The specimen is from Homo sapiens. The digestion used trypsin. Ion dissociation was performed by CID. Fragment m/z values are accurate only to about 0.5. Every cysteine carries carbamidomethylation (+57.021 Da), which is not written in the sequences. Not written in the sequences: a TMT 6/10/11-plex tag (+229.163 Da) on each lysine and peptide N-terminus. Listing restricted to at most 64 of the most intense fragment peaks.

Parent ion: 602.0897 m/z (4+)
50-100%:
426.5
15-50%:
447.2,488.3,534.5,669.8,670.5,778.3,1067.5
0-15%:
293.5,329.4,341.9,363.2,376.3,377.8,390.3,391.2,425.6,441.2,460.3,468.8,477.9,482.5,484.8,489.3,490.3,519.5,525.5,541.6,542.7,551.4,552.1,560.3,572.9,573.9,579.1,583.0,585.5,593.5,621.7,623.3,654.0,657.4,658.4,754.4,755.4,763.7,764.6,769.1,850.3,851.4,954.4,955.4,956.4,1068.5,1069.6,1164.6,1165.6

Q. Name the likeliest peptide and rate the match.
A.
1. ETYTDDLPPPPVPPPAIK [99%]

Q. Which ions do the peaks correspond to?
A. 329.4 is y4^2+, 376.3 is y1, 377.8 is y5^2+, 426.5 is y6^2+, 460.3 is b2, 489.3 is y2, 490.3 is y2 isotope, 534.5 is b7^2+, 560.3 is y3, 621.7 is y10^2+, 657.4 is y4, 658.4 is y4 isotope, 669.8 is y11^2+, 754.4 is y5, 769.1 is b12-H2O^2+, 778.3 is b12^2+, 851.4 is y6, 954.4 is b6, 955.4 is b6 isotope, 1067.5 is b7, 1068.5 is b7 isotope, 1164.6 is b8, 1165.6 is b8 isotope

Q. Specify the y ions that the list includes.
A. y1, y2, y3, y4, y5, y6, y10 and y11.

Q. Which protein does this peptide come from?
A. Roundabout homolog 1 (ROBO1, Q9Y6N7), residues 1474 to 1491.

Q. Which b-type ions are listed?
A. b2, b6, b7, b8 and b12.

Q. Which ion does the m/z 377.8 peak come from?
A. m/z 377.8 = y5^2+; the last 5 residues (PPAIK), charge 2+.